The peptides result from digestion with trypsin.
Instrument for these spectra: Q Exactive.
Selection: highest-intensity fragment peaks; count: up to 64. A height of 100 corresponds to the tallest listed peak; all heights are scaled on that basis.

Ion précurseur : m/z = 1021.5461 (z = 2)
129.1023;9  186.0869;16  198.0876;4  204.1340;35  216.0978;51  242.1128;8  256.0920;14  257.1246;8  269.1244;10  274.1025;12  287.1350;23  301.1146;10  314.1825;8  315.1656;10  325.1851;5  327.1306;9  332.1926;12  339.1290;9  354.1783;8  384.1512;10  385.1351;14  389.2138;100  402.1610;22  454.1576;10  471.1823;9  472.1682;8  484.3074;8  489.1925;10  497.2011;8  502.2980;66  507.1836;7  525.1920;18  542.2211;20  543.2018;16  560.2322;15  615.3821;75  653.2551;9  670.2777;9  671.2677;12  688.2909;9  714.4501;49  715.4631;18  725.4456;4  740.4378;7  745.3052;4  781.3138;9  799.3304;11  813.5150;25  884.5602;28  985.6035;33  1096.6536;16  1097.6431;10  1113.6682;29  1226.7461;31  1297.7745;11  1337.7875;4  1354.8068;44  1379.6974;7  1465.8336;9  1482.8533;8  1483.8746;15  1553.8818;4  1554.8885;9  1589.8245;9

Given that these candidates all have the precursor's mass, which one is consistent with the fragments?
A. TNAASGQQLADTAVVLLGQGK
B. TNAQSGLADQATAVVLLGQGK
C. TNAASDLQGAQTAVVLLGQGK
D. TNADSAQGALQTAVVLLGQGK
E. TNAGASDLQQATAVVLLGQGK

Option D: TNADSAQGALQTAVVLLGQGK. Matches (b and y ions) = 11 for A, 12 for B, 14 for C, 21 for D and 11 for E.

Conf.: firm, 98%
Annotation: 204.1340 y2+; 332.1926 y3+; 389.2138 y4+; 502.2980 y5+; 615.3821 y6+; 714.4501 y7+; 813.5150 y8+; 884.5602 y9+; 985.6035 y10+; 1113.6682 y11+; 1226.7461 y12+; 1297.7745 y13+; 1354.8068 y14+; 1482.8533 y15+; 216.0978 b2+; 287.1350 b3+; 402.1610 b4+; 489.1925 b5+; 560.2322 b6+; 688.2909 b7+; 745.3052 b8+; 129.1023 y1-H2O+; 314.1825 y3-H2O+; 315.1656 y3-NH3+; 1337.7875 y14-NH3+; 1465.8336 y15-NH3+; 198.0876 b2-H2O+; 269.1244 b3-H2O+; 384.1512 b4-H2O+; 385.1351 b4-NH3+; 471.1823 b5-H2O+; 472.1682 b5-NH3+; 542.2211 b6-H2O+; 543.2018 b6-NH3+; 670.2777 b7-H2O+; 671.2677 b7-NH3+; 799.3304 b9-NH3+; 186.0869 int. NA; 256.0920 int. ADS-H2O; 257.1246 int. AQG; 274.1025 int. ADS; 301.1146 int. NAD; 715.4631 y7+ isotope